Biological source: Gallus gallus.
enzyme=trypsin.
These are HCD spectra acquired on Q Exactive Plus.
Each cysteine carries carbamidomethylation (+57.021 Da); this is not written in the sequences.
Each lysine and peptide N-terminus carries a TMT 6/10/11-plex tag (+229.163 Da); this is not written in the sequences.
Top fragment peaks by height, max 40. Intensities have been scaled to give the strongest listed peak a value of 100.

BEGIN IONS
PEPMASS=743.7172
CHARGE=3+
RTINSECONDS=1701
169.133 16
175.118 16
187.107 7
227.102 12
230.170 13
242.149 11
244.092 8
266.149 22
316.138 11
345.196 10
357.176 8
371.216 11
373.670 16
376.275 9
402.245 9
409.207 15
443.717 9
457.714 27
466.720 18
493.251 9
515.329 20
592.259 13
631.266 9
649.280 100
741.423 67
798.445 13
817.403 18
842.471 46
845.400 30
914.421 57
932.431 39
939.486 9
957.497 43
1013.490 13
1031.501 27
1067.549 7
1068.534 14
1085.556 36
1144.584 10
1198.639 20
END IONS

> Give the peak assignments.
[(175.118, "y1"), (402.245, "y3"), (515.329, "y4"), (741.423, "y6"), (371.216, "y6++"), (842.471, "y7"), (957.497, "y8"), (1085.556, "y9"), (1198.639, "y10"), (345.196, "b1"), (592.259, "b3"), (649.280, "b4"), (845.400, "b6"), (932.431, "b7"), (1031.501, "b8"), (1144.584, "b9"), (939.486, "y8-H2O"), (1067.549, "y9-H2O"), (1068.534, "y9-NH3"), (631.266, "b4-H2O"), (914.421, "b7-H2O"), (1013.490, "b8-H2O"), (817.403, "a6"), (187.107, "internal VS"), (227.102, "internal PE"), (242.149, "internal LQ"), (244.092, "internal QD"), (357.176, "internal LQD"), (230.170, "intact tag")]

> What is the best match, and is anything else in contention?
DCSGPVSVLQDTPEINLR (confidence 99%)

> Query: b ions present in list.
b1, b3, b4, b6, b7, b8 and b9.

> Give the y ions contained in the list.
y1, y3, y4, y6, y7, y8, y9 and y10.